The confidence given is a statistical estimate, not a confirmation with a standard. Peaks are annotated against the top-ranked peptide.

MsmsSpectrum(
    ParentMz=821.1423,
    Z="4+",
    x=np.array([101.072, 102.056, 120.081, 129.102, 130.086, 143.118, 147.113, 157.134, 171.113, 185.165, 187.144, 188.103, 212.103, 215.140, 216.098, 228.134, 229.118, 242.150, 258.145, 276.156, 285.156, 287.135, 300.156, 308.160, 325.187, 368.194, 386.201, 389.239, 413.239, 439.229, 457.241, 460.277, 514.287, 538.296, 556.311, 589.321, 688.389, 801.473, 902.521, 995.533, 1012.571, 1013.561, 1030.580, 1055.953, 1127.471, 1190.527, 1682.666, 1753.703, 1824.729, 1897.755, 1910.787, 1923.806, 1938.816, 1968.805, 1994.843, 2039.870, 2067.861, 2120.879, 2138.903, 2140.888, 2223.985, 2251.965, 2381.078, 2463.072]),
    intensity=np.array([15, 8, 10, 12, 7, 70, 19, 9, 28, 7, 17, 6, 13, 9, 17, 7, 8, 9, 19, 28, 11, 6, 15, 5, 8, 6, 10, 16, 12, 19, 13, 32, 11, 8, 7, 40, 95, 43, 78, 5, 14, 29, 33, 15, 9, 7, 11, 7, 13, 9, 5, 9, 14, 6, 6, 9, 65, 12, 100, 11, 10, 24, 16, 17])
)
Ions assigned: {"imm. Q": 101.072, "imm. E": 102.056, "imm. F": 120.081, "y1-H2O": 129.102, "y1-NH3": 130.086, "a2": 143.118, "y1": 147.113, "b2": 171.113, "int(TI-CO)": 187.144, "int(NT-CO)": 188.103, "int(PN)": 212.103, "int(TI)": 215.140, "int(NT)": 216.098, "int(LN)": 228.134, "int(VE)": 229.118, "int(LQ)": 242.150, "y2-H2O": 258.145, "y2": 276.156, "b3": 285.156, "int(NTA)": 287.135, "int(VEA)": 300.156, "int(PNL)": 325.187, "b4-H2O": 368.194, "b4": 386.201, "y3": 389.239, "int(IVEA)": 413.239, "b5-H2O": 439.229, "b5": 457.241, "y4": 460.277, "b6-H2O": 538.296, "b6": 556.311, "y5": 589.321, "y6": 688.389, "y7": 801.473, "y8": 902.521, "y9-H2O": 1012.571, "y9-NH3": 1013.561, "y9": 1030.580, "b20": 1938.816, "a21": 2039.870, "b21": 2067.861, "b22-H2O": 2120.879, "b22": 2138.903, "a23": 2223.985, "b23": 2251.965, "b25-H2O": 2463.072}
Top hit: GLNTAVGDEGGFAPNLGSNEEALQTIVEAIEK plus a calcium ion in place of two protons (+37.947 Da), site not determined
How sure: high
Neutral mass: 3280.540 Da

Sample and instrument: The sample was taken from Bacillus subtilis subsp. subtilis str. 168. The proteins were cleaved with trypsin. Instrument of acquisition: Q Exactive.